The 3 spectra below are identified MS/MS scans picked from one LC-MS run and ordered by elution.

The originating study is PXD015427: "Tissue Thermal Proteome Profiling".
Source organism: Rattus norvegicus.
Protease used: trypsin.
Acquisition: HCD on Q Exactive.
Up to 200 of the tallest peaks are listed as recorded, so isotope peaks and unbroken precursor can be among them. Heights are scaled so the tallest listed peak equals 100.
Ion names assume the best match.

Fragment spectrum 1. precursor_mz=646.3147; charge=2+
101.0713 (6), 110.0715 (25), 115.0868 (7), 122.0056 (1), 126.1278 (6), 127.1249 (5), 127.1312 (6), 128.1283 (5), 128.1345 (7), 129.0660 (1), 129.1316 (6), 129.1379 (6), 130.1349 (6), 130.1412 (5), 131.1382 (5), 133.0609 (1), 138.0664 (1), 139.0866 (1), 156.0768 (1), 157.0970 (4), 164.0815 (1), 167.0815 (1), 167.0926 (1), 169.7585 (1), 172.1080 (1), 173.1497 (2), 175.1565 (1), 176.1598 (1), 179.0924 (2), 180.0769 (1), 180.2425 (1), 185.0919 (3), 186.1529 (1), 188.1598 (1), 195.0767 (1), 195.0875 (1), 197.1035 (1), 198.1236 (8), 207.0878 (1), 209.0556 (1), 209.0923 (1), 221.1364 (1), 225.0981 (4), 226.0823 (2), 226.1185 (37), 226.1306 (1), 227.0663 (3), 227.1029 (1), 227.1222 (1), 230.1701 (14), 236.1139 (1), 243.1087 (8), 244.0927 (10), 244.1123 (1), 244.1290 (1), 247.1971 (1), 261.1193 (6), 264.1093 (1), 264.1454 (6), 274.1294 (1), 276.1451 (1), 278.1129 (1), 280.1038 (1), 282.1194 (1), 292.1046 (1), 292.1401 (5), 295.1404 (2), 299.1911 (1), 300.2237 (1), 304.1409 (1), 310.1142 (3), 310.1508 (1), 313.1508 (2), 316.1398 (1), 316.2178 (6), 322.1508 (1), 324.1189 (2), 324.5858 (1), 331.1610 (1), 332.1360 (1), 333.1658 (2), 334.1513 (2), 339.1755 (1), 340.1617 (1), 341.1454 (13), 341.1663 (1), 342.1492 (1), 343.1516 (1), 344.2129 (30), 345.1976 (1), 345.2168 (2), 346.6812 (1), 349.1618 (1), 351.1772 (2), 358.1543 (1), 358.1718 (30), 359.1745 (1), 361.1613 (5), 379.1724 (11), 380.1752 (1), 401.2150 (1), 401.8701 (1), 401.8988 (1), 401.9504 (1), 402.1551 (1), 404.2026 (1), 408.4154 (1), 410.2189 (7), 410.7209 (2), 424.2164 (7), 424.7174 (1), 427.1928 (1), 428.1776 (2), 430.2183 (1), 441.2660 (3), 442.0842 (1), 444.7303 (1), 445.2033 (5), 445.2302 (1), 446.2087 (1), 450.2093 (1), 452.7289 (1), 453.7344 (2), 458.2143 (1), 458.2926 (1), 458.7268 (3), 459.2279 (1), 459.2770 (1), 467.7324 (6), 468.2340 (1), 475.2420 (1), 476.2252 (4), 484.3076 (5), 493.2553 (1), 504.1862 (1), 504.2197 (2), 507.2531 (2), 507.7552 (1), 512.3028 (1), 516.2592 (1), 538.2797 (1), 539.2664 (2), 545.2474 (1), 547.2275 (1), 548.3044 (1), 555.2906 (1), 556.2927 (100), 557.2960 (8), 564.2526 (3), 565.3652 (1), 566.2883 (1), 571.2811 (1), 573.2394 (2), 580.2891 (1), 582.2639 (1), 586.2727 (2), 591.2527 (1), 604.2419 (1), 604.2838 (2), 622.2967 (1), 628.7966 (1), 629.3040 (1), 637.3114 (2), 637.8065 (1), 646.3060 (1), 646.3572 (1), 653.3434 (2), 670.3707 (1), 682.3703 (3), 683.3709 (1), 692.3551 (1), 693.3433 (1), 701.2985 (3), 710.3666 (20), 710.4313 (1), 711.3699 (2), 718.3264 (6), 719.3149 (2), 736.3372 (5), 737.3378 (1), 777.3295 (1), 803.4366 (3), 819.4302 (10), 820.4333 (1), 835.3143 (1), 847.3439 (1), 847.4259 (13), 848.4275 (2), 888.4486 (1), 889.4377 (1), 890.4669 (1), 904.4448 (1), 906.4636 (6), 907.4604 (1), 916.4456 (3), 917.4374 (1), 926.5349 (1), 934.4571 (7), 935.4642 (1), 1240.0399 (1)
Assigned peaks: 101.07 immonium Q, 110.07 immonium H, 126.13 tag reporter, 127.12 tag reporter, 127.13 tag reporter, 128.13 tag reporter, 128.13 tag reporter, 129.13 tag reporter, 129.14 tag reporter, 130.13 tag reporter, 130.14 tag reporter, 131.14 tag reporter, 133.06 y1, 157.10 internal-SP-28, 167.08 internal-SP-18, 167.09 internal-GH-28, 185.09 internal-SP, 195.09 internal-GH, 197.10 internal-HS-28, 198.12 internal-PQ-28, 207.09 internal-HS-18, 225.10 internal-HS, 226.12 internal-PQ, 230.17 intact tag, 243.11 y2-18, 244.09 y2-17, 244.11 y2-18 iso1, 261.12 y2, 264.11 internal-GHS-18, 282.12 internal-GHS, 292.14 internal-PGH, 295.14 internal-SPQ-18, 304.14 internal-HSP-18, 313.15 internal-SPQ, 316.22 a1, 322.15 internal-HSP, 340.16 y3-18, 341.15 y3-17, 341.17 y3-18 iso1, 342.15 y3-17 iso1, 344.21 b1, 345.22 b1 iso1, 358.17 y3, 359.17 y3 iso1, 379.17 internal-PGHS, 380.18 internal-PGHS iso1, 424.22 b6(2+), 424.72 b6(2+) iso1, 427.19 y4-18, 428.18 y4-17, 441.27 b2, 445.20 y4, 446.21 y4 iso1, 450.21 internal-HSPQ, 458.73 b7-18(2+), 459.23 b7-18(2+) iso1, 467.73 b7(2+), 468.23 b7(2+) iso1, 476.23 internal-PGHSP, 504.22 internal-PDPGH, 507.25 b8-18(2+), 507.76 b8-18(2+) iso1, 516.26 b8(2+), 538.28 b3-18, 539.27 b3-17, 556.29 b3, 557.30 b3 iso1, 564.25 y5-18, 571.28 b9-18(2+), 580.29 b9(2+), 582.26 y5, 591.25 internal-PDPGHS, 604.28 internal-PGHSPQ, 637.31 precursor-18(2+), 653.34 b4, 682.37 a5, 683.37 a5 iso1, 692.36 b5-18, 693.34 b5-17, 710.37 b5, 711.37 b5 iso1, 718.33 y7-18, 719.31 y7-17, 736.34 y7, 737.34 y7 iso1, 819.43 a6, 820.43 a6 iso1, 847.43 b6, 848.43 b6 iso1, 906.46 a7, 907.46 a7 iso1, 916.45 b7-18, 917.44 b7-17, 934.46 b7, 935.46 b7 iso1
Likeliest peptide: [TMT6plex]-NPDPGHSPQN, 99%
Chemical formula: C51[13C]4H83N16[15N]O19
Precursor error: -0.6 ppm
Bonds covered: 9 of 9

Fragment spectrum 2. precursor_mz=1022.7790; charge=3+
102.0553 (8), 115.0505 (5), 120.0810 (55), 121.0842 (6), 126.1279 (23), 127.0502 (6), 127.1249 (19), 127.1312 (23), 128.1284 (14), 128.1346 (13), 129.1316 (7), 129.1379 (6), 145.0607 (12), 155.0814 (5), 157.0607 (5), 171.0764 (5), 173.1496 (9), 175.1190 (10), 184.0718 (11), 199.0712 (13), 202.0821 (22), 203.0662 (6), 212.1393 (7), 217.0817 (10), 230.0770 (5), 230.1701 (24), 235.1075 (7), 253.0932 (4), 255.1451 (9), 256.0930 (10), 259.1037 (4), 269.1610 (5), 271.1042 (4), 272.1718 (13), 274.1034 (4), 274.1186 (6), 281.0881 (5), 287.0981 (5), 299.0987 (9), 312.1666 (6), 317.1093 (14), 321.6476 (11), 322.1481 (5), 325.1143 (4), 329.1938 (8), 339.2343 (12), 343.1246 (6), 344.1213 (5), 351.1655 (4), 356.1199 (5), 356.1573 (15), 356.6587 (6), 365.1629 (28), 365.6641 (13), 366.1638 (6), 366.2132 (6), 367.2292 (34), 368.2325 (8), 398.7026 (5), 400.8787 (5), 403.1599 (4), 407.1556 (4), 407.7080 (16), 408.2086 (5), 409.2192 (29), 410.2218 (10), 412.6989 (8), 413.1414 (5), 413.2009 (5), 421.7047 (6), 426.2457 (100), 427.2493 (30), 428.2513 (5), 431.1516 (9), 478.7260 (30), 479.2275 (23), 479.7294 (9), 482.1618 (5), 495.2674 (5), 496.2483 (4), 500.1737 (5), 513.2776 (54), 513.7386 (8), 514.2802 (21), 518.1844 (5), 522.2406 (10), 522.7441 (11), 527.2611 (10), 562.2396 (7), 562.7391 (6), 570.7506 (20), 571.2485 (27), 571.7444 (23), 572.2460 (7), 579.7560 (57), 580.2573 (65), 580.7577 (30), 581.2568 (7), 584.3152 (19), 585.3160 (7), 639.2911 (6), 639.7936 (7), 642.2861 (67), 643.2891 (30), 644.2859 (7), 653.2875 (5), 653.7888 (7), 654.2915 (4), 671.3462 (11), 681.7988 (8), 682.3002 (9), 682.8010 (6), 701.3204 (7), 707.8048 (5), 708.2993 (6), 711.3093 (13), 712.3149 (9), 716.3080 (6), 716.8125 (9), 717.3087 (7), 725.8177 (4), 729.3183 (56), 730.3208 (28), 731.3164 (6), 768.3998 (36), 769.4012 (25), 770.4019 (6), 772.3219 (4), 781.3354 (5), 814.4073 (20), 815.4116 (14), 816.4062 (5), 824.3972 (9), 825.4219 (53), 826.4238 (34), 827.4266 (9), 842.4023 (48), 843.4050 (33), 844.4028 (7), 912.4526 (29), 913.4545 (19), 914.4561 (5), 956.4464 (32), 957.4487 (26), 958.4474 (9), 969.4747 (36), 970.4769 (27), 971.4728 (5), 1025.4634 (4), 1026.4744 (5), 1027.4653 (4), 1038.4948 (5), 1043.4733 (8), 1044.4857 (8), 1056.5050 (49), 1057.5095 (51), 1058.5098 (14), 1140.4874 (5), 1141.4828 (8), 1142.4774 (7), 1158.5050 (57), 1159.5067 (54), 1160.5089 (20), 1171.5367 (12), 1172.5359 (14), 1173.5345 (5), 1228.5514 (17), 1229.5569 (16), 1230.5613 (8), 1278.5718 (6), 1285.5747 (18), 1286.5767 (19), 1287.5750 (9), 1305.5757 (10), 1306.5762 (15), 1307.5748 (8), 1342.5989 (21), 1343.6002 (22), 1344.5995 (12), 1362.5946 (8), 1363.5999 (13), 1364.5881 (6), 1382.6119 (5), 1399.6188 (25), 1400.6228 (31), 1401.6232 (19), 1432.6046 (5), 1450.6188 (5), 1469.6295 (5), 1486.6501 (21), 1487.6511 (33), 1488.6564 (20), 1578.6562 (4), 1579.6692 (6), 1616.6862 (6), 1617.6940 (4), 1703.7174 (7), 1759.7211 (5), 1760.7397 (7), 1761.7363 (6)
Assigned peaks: 102.06 immonium E, 115.05 internal-GG, 120.08 immonium F, 121.08 immonium F iso1, 126.13 tag reporter, 127.05 internal-GS-18, 127.12 tag reporter, 127.13 tag reporter, 128.13 tag reporter, 128.13 tag reporter, 129.13 tag reporter, 129.14 tag reporter, 145.06 internal-GS, 155.08 internal-GP, 175.12 y1, 184.07 internal-NS-18, 199.07 internal-SE-18, 202.08 internal-NS, 203.07 internal-DS, 217.08 internal-SE, 230.08 internal-GGD, 230.17 intact tag, 255.15 y2-17, 256.09 internal-GSE-18, 259.10 internal-SGGG, 272.17 y2, 274.10 internal-GSE, 287.10 internal-GGGD, 299.10 internal-NSD-18, 312.17 y3-17, 317.11 internal-NSD, 321.65 b3(2+), 322.15 b3(2+) iso1, 329.19 y3, 339.23 a1, 356.16 b4-18(2+), 356.66 b4-18(2+) iso1, 365.16 b4(2+), 365.66 b4(2+) iso1, 366.16 b4(2+) iso2, 367.23 b1, 368.23 b1 iso1, 407.16 internal-SDFG, 409.22 y4-17, 410.22 y4-17 iso1, 412.70 b5-18(2+), 413.20 b5-18(2+) iso1, 421.70 b5(2+), 426.25 y4, 427.25 y4 iso1, 428.25 y4 iso2, 478.73 b6(2+), 479.23 b6(2+) iso1, 479.73 b6(2+) iso2, 495.27 y5-18, 496.25 y5-17, 513.28 y5, 514.28 y5 iso1, 522.24 b7(2+), 522.74 b7(2+) iso1, 527.26 b2, 570.75 b8-18(2+), 571.25 b8-17(2+), 579.76 b8(2+), 580.26 b8(2+) iso1, 580.76 b8(2+) iso2, 581.26 b8(2+) iso3, 584.32 y6, 585.32 y6 iso1, 642.29 b3, 643.29 b3 iso1, 653.29 b9(2+), 653.79 b9(2+) iso1, 654.29 b9(2+) iso2, 671.35 y7, 681.80 b10(2+), 682.30 b10(2+) iso1, 682.80 b10(2+) iso2, 701.32 a4, 711.31 b4-18, 712.31 b4-18 iso1, 716.31 b11-18(2+), 716.81 b11-18(2+) iso1, 717.31 b11-18(2+) iso2, 729.32 b4, 730.32 b4 iso1, 768.40 y8, 769.40 y8 iso1, 770.40 y8 iso2, 814.41 a5, 815.41 a5 iso1, 824.40 b5-18, 825.42 y9, 826.42 y9 iso1, 827.43 y9 iso2, 842.40 b5, 843.41 b5 iso1, 844.40 b5 iso2, 912.45 y10, 913.45 y10 iso1, 914.46 y10 iso2, 956.45 b6, 957.45 b6 iso1, 958.45 b6 iso2, 969.47 y11, 970.48 y11 iso1, 971.47 y11 iso2, 1025.46 b7-18, 1026.47 b7-18 iso1, 1038.49 y12-18, 1043.47 b7, 1044.49 b7 iso1, 1056.51 y12, 1057.51 y12 iso1, 1058.51 y12 iso2, 1140.49 b8-18, 1141.48 b8-17, 1142.48 b8-17 iso1, 1158.51 b8, 1159.51 b8 iso1, 1160.51 b8 iso2, 1171.54 y13, 1172.54 y13 iso1, 1173.53 y13 iso2, 1228.55 y14, 1229.56 y14 iso1, 1230.56 y14 iso2, 1285.57 y15, 1286.58 y15 iso1, 1287.58 y15 iso2, 1305.58 b9, 1306.58 b9 iso1, 1307.57 b9 iso2, 1342.60 y16, 1343.60 y16 iso1, 1344.60 y16 iso2, 1362.59 b10, 1363.60 b10 iso1, 1399.62 y17, 1400.62 y17 iso1, 1401.62 y17 iso2, 1432.60 b11-17, 1469.63 y18-17, 1486.65 y18, 1487.65 y18 iso1, 1488.66 y18 iso2, 1578.66 b12, 1579.67 b12 iso1
Likeliest peptide: [TMT6plex]-HC[Carbamidomethyl]DSINSDFGSESGGGGDSGSGPSASPGPR selected as M+2, 99%
Chemical formula: C119[13C]4H187N38[15N]O51S
Bonds covered: 28 of 29

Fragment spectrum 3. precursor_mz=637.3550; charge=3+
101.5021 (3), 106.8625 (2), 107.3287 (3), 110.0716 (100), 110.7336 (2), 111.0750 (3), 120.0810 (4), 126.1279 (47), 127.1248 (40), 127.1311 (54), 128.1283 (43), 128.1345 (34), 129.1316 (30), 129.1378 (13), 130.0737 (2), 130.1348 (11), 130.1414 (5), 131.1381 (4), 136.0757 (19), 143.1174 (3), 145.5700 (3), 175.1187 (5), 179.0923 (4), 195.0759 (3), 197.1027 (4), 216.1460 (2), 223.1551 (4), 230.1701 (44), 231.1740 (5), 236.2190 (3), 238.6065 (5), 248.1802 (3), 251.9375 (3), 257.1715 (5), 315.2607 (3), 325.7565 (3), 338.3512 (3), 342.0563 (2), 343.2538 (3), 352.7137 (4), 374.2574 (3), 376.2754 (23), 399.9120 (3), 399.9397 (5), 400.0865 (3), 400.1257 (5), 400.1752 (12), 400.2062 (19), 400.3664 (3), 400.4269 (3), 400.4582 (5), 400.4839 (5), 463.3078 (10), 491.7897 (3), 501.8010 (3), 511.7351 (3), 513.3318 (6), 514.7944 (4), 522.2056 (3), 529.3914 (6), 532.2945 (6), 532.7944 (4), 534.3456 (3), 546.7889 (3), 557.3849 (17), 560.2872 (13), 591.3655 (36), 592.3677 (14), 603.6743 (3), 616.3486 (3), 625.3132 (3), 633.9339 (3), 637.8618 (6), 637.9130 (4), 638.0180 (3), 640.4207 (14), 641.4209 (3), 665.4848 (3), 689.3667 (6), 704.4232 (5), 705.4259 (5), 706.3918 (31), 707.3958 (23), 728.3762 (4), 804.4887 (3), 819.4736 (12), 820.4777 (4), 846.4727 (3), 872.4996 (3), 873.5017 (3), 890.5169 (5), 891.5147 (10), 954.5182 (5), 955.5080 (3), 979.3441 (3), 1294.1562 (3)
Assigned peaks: 110.07 immonium H, 111.08 immonium H iso1, 126.13 tag reporter, 127.12 tag reporter, 127.13 tag reporter, 128.13 tag reporter, 128.13 tag reporter, 129.13 tag reporter, 129.14 tag reporter, 130.13 tag reporter, 130.14 tag reporter, 131.14 tag reporter, 136.08 immonium Y, 223.16 y2-18(2+), 230.17 intact tag, 231.17 intact tag iso1, 315.26 a1, 343.25 b1, 376.28 y1, 463.31 y2, 529.39 a3, 534.35 y3, 557.38 b3, 591.37 y4, 592.37 y4 iso1, 640.42 b4-64, 641.42 b4-64 iso1, 689.37 y5-17, 704.42 b4, 706.39 y5, 707.40 y5 iso1, 819.47 y6, 820.48 y6 iso1, 890.52 b6-64, 954.52 b6
Likeliest peptide: [TMT6plex]-LTIM[Oxidation]YSHIN[Deamidated]GASK[TMT6plex], 90%
Chemical formula: C79[13C]8H142N18[15N]2O25S
Precursor error: +2.5 ppm
Bonds covered: 10 of 12